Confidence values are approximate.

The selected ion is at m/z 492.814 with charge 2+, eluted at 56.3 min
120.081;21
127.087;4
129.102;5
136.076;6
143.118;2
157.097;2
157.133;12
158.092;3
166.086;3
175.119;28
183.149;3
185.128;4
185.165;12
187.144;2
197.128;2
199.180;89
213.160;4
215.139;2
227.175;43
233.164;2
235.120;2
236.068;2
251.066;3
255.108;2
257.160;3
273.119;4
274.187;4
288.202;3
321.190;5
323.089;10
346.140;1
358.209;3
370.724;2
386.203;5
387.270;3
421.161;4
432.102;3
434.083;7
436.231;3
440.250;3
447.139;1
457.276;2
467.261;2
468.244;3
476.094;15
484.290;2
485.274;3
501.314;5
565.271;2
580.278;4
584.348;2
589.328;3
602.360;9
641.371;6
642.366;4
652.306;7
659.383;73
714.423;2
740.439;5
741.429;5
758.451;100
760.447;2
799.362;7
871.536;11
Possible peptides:
1) LLVGTNLVR [0.99]
Modified residues: none | Calculated mass: 983.6128 Da | Explained intensity: 73% | Backbone bonds with an ion: 8 of 8 | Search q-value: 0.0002 | Protein match: Vacuolar protein sorting-associated protein 35 (PTSG_09790, F2UP25) | Residues: 220-228
Assignments: {"y7": 758.451, "a2": 199.180, "y6": 659.383, "b2": 227.175, "y1": 175.119, "int(LV-28)": 185.165, "y8": 871.536, "y5": 602.360, "y6-18": 641.371, "y7-17": 741.429, "int(GTNL)": 386.203, "y7-18": 740.439, "y4": 501.314, "y6-18(2+)": 321.190, "int(VG-28)": 129.102, "int(LV)": 213.160, "int(GTN)": 273.119, "y2": 274.187, "y1-17": 158.092, "y2-17": 257.160, "y3": 387.270, "int(GTN-18)": 255.108, "y7-18(2+)": 370.724, "y4-17": 484.290, "int(VG)": 157.097, "y5-18": 584.348}

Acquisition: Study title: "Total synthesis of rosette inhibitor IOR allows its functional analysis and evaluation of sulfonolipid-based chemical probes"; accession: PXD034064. The study examines the function and protein binding partners of the bacterial sulfonolipid IOR-1A, an inhibitor of rosette formation in the choanoflagellate Salpingoeca rosetta. Synthetic photoaffinity IOR probes were applied to live cells or lysates of S. rosetta and of the bacteria Algoriphagus machipongonensis and Echinicola pacifica. After UV crosslinking, probe-bound proteins were enriched and identified by chemical proteomics. Digestion enzyme: trypsin.